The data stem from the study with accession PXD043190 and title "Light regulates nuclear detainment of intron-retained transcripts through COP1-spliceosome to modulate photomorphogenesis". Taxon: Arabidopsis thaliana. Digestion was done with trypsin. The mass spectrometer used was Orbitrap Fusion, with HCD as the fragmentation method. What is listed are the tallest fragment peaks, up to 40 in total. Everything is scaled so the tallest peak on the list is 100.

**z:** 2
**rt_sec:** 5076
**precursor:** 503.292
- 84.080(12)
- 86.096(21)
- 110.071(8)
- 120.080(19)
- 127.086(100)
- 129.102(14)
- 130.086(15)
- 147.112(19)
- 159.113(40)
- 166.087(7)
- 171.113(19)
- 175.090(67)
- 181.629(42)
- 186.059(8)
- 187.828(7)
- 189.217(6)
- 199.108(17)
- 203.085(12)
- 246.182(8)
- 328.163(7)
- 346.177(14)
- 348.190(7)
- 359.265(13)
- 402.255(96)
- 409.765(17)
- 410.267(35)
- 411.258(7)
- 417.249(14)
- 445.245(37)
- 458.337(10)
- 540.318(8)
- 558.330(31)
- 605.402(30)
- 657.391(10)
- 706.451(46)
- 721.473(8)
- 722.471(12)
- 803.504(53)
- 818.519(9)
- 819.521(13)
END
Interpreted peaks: y1+ +K (147.112) | y2+ +V (246.182) | y3+ +L (359.265) | y4+ +V (458.337) | y5+ +F (605.402) | y6+ +T (706.451) | y7+ +P (803.504) | y7++ (402.255) | b2+ +AM (203.085) | y1-H2O+ (129.102) | y1-NH3+ (130.086) | a2+ (175.090) | internal PT-CO (171.113) | internal PT (199.108) | internal PTF-H2O (328.163) | internal PTF (346.177) | internal TFV (348.190) | internal PTFV (445.245) | internal PTFVL (558.330) | K-NH3 immonium (84.080) | L/I immonium (86.096) | F immonium (120.080)
What it could be:
1. AMPTFVLVK	99%
Mods: none
Elemental formula: C48H80N10O11S
Calculated mass: 1004.5729 Da
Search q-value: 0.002
Precursor neutral mass: 1004.569 Da
Order not shown by the fragments: A1-M2